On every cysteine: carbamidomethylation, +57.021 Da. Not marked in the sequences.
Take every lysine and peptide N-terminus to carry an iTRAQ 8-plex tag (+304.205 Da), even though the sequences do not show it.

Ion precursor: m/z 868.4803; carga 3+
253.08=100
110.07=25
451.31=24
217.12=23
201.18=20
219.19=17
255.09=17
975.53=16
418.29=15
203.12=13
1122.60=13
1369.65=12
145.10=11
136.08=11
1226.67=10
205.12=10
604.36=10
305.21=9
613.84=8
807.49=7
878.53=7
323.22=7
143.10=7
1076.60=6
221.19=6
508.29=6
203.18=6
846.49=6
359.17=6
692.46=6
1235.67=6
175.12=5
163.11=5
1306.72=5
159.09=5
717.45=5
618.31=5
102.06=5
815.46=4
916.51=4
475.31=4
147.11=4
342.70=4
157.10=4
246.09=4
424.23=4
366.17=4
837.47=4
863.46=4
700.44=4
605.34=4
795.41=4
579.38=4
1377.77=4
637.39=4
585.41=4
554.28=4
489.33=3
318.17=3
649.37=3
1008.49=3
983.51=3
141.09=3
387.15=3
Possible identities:
1) LADLEEFIAAPNHADIQK (confidence 99%)
Mods: only the fixed ones
Chemical formula: C103[13C]14H187N29[15N]2O35
Theoretical neutral mass: 2602.4216 Da
Mass error: -1.0 ppm
Bonds covered: 16 of 17
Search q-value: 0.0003
Observed mass: 2602.419 Da
Peak identities: immonium E (102.06), immonium H (110.07), b1 (418.29), y1 (451.31), b2 (489.33), y6++ (508.29), y2 (579.38), b3 (604.36), y8++ (613.84), y9++ (649.37), y3 (692.46), b4 (717.45), y4 (807.49), b5 (846.49), b13++ (863.46), y5 (878.53), b6 (975.53), b7 (1122.60), y8 (1226.67), b8 (1235.67), b9 (1306.72), b10 (1377.77)

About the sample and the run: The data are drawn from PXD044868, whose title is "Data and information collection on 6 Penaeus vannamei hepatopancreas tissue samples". Taxon: Penaeus vannamei. Peptides were generated by digestion with trypsin. The experiment used Q Exactive HF as its mass spectrometer.